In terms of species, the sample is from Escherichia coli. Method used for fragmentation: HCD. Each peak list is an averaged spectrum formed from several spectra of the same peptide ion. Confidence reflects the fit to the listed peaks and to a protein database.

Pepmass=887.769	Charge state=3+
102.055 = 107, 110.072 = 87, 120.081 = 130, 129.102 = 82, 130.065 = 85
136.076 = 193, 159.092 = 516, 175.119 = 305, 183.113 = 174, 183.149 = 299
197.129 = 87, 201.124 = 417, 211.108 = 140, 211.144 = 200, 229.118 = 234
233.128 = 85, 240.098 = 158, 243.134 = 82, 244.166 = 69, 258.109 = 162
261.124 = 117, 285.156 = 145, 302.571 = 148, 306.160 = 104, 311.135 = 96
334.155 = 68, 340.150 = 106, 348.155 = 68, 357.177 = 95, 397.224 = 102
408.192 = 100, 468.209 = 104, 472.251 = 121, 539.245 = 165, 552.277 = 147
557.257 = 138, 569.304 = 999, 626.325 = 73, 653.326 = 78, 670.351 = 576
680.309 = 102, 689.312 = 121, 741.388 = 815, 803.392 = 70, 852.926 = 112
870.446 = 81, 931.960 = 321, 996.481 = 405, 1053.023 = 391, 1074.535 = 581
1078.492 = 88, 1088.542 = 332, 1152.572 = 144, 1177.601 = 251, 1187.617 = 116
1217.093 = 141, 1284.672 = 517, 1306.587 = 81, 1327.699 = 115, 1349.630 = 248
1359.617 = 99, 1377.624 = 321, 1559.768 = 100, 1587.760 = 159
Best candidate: EVEQALESAVNNAPIWFATPPAER and a sodium ion in place of a proton (+21.982 Da), position not fixed by the fragments
Reliability: 0.99
Protein's organism: Escherichia coli
Annotated peaks: a1 at 102.06, Imm-F at 120.08, Imm-W at 159.09, y1 at 175.12, internal PI-CO at 183.15, a2 at 201.12, b2-H2O at 211.11, internal PI at 211.14, b2 at 229.12, internal EQ-H2O at 240.10, internal EQ at 258.11, y5^2 at 285.16, internal WF-CO at 306.16, internal WF at 334.16, b3-H2O at 340.15, internal VEQ at 357.18, internal PIW at 397.22, b4-H2O at 468.21, y4 at 472.25, b5-H2O at 539.25, y5-NH3 at 552.28, b5 at 557.26, y5 at 569.30, y7 at 741.39, y8-H2O at 870.45, y18^2 at 996.48, y19^2 at 1053.02, y9 at 1074.54, b10 at 1078.49, y20^2 at 1088.54, y21^2 at 1152.57, y10 at 1187.62, y22^2 at 1217.09, y11 at 1284.67, b12 at 1306.59, a13 at 1349.63, b13-H2O at 1359.62, b13 at 1377.62, a15 at 1559.77, b15 at 1587.76